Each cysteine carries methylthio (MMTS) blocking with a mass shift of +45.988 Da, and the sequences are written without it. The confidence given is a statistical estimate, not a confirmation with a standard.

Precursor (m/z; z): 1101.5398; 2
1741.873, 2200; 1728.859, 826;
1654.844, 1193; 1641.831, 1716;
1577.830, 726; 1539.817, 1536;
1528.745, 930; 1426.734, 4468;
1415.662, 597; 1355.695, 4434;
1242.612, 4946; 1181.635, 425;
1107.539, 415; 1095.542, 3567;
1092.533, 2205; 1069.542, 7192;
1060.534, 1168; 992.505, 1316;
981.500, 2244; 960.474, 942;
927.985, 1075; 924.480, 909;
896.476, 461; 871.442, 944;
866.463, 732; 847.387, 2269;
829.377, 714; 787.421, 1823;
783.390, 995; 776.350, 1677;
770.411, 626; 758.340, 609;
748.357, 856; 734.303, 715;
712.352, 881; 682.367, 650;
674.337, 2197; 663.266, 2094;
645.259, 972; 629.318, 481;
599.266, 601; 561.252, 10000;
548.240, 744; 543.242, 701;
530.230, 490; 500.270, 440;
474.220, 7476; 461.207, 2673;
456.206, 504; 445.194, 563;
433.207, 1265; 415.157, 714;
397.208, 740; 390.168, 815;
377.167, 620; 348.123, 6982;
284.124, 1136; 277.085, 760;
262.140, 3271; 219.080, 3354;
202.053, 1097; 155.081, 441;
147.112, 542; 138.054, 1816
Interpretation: AM[+15.9949]ELSDLALFNGHLISPDDK
Confidence in the match: confident
Mods: oxidation on M2
Elemental formula: C96H152N24O33S
Precursor error: -1.1 ppm
Matched intensity: 92%
Bonds covered: 18 of 19
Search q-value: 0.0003
Protein's organism: Heligmosomoides polygyrus
Marked peaks:
1741.873, 2200 = y_16; 1728.859, 826 = b_16;
1654.844, 1193 = y_15; 1641.831, 1716 = b_15;
1577.830, 726 = b_15-CH4SO; 1539.817, 1536 = y_14;
1528.745, 930 = b_14; 1426.734, 4468 = y_13;
1415.662, 597 = b_13; 1355.695, 4434 = y_12;
1242.612, 4946 = y_11; 1181.635, 425 = ?;
1107.539, 415 = b_10; 1095.542, 3567 = y_10;
1092.533, 2205 = precursor-H2O^2; 1069.542, 7192 = precursor-CH4SO^2;
1060.534, 1168 = ?; 992.505, 1316 = y_18^2;
981.500, 2244 = y_9; 960.474, 942 = b_9;
927.985, 1075 = y_17^2; 924.480, 909 = y_8;
896.476, 461 = b_9-CH4SO; 871.442, 944 = y_16^2;
866.463, 732 = ?; 847.387, 2269 = b_8;
829.377, 714 = b_8-H2O; 787.421, 1823 = y_7;
783.390, 995 = b_8-CH4SO; 776.350, 1677 = b_7;
770.411, 626 = y_14^2; 758.340, 609 = b_7-H2O;
748.357, 856 = a_7; 734.303, 715 = ?;
712.352, 881 = b_7-CH4SO; 682.367, 650 = ?;
674.337, 2197 = y_6; 663.266, 2094 = b_6;
645.259, 972 = b_6-H2O; 629.318, 481 = ?;
599.266, 601 = b_6-CH4SO; 561.252, 10000 = y_5;
548.240, 744 = b_5; 543.242, 701 = y_5-H2O;
530.230, 490 = b_5-H2O; 500.270, 440 = ?;
474.220, 7476 = y_4; 461.207, 2673 = b_4;
456.206, 504 = y_4-H2O; 445.194, 563 = internal ELSD;
433.207, 1265 = ?; 415.157, 714 = ?;
397.208, 740 = b_4-CH4SO; 390.168, 815 = internal M[+15.9949]EL;
377.167, 620 = y_3; 348.123, 6982 = b_3;
284.124, 1136 = b_3-CH4SO; 277.085, 760 = internal M[+15.9949]E;
262.140, 3271 = y_2; 219.080, 3354 = b_2;
202.053, 1097 = ?; 155.081, 441 = b_2-CH4SO;
147.112, 542 = y_1; 138.054, 1816 = ?

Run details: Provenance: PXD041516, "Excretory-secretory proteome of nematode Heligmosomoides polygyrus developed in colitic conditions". The sample comes from Heligmosomoides polygyrus bakeri. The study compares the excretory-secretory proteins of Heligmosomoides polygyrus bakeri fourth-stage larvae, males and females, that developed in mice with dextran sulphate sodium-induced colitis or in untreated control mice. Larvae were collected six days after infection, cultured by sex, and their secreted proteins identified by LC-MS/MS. Sample conditions: material: excretory-secretory products; time: L4 stage (6 days post infection). The enzyme used for digestion was trypsin. Recorded on LTQ Orbitrap Elite.